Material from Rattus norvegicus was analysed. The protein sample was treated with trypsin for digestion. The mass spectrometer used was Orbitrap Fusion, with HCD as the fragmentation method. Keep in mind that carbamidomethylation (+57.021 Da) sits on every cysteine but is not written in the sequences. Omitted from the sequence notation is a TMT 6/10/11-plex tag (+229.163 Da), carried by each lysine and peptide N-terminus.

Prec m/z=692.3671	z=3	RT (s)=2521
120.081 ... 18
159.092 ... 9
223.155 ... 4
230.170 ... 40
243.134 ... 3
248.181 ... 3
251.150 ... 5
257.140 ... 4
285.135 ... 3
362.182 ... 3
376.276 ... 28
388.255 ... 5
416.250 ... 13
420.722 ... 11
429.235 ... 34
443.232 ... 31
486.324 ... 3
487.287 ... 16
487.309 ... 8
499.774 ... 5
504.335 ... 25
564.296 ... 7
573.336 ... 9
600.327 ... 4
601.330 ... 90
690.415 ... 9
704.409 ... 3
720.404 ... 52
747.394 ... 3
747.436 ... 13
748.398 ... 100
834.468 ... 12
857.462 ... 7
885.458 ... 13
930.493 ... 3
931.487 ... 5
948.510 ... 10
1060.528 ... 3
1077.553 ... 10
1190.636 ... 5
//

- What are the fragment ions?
  y1 +K 376.276
y2 +Q 504.335
y3 +W 690.415
y4 +G 747.436
y5 +S 834.468
y6 +N 948.510
y7 +E 1077.553
y8 +L 1190.636
b1 +W 416.250
b2 +A 487.287
b3 +N 601.330
b4 +F 748.398
b5 +H 885.458
b5²⁺ 443.232
b6²⁺ +L 499.774
b7²⁺ +E 564.296
y2-H2O 486.324
y2-NH3 487.309
y6-H2O 930.493
y6-NH3 931.487
y7-NH3 1060.528
a1 388.255
a3 573.336
a4 720.404
a5 857.462
int. HL-CO 223.155
int. LE 243.134
int. HL 251.150
int. FH-CO 257.140
int. FH 285.135
immonium F 120.081
immonium W 159.092
whole tag 230.170

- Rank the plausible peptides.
  WANFHLENSGWQK [very high, 99%]

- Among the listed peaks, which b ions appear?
  b1, b2, b3, b4, b5, b6 and b7.